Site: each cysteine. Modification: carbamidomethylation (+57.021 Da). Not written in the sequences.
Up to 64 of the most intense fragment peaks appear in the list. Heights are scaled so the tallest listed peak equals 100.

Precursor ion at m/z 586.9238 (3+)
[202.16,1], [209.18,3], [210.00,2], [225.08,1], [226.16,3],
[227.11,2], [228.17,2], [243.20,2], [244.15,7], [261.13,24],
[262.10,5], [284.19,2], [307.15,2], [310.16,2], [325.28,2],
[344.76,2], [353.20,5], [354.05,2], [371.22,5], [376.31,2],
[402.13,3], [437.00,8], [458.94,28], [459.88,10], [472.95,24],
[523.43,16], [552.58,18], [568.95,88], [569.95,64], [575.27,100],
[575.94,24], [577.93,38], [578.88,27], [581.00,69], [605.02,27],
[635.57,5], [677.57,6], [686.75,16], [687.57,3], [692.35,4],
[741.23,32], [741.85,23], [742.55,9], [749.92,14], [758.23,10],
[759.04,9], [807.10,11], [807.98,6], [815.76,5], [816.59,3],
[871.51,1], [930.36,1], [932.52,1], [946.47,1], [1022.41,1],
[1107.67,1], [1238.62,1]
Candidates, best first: {"QDGSYTYHSTN(deam)KDNK": 0.95}
PTMs: deamidation on N11
Monoisotopic mass: 1757.7493 Da
Matched intensity: 31%
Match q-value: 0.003
Source protein: Actin-like protein ARP9 (ARP9, Q05123)
Taxon: Saccharomyces cerevisiae
Precursor neutral mass: 1757.750 Da
Residues whose order the peaks leave open: G3-S4, T6-Y7, H8-K12, N14-K15
Assignments: b(2)-H2O (226.16), y(2) (261.13), b(4)-NH3 (371.22), y(3) (376.31), y(8)++ (472.95), parent-H2O+++ (581.00), y(10)++ (605.02), y(11)++ (686.75), b(12)++ (692.35), b(13)-H2O++ or b(13)-NH3++ (741.23), b(13)++ (749.92), y(13)++ (758.23), b(14)++ or y(14)-H2O++ (807.10), y(14)++ (815.76)

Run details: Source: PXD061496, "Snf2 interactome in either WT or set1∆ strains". Sample source (organism): Saccharomyces cerevisiae. Sample details: material: Snf2-GFP affinity purification; extract: GFP nanobody pull-down, in-gel trypsin digest. Digestion of the proteins employed trypsin. Acquisition instrument: Orbitrap Fusion. MS2 resolution: low (0.5 m/z tolerance).